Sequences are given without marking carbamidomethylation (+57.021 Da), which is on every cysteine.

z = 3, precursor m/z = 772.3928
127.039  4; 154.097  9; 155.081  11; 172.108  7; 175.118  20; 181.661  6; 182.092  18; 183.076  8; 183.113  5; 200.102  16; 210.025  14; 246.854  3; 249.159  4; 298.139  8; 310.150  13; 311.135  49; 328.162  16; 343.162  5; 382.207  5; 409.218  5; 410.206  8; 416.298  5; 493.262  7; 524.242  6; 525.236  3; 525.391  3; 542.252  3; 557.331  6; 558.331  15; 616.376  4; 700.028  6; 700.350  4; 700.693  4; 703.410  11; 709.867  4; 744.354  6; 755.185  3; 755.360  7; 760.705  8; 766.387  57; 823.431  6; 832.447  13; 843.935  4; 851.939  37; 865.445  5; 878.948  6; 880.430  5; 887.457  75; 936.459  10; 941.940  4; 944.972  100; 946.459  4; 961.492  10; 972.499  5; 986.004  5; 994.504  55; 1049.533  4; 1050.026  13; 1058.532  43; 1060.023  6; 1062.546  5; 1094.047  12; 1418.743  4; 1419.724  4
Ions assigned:
- y1, 175.118
- y3, 416.298
- y5, 616.376
- y6, 703.410
- y7, 832.447
- y8, 961.492
- y9, 1062.546
- y13 2+, 709.867
- y15 2+, 823.431
- y16 2+, 851.939
- y17 2+, 887.457
- y18 2+, 944.972
- y20 2+, 1058.532
- y21 2+, 1094.047
- b2, 200.102
- b3, 328.162
- b5, 542.252
- b10, 994.504
- y17-NH3 2+, 878.948
- y18-NH3 2+, 936.459
- y20-H2O 2+, 1049.533
- y20-NH3 2+, 1050.026
- b2-H2O, 182.092
- b2-NH3, 183.076
- b3-H2O, 310.150
- b3-NH3, 311.135
- b4-H2O, 409.218
- b4-NH3, 410.206
- b5-H2O, 524.242
- b9-NH3, 880.430
- a2, 172.108
- prec-H2O 3+, 766.387
- internal PG, 155.081
- internal QVD, 343.162
Candidates, best first: {"QAQVDAGARPGTTTEESAELKR": 0.65, "QAQVDAGARPGTTTEESAEIKR": 0.35}
Neutral mass: 2314.157 Da

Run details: Taxon: Mycobacterium tuberculosis H37Rv. Protein digestion was performed with trypsin. The mass spectrometer was Orbitrap Eclipse.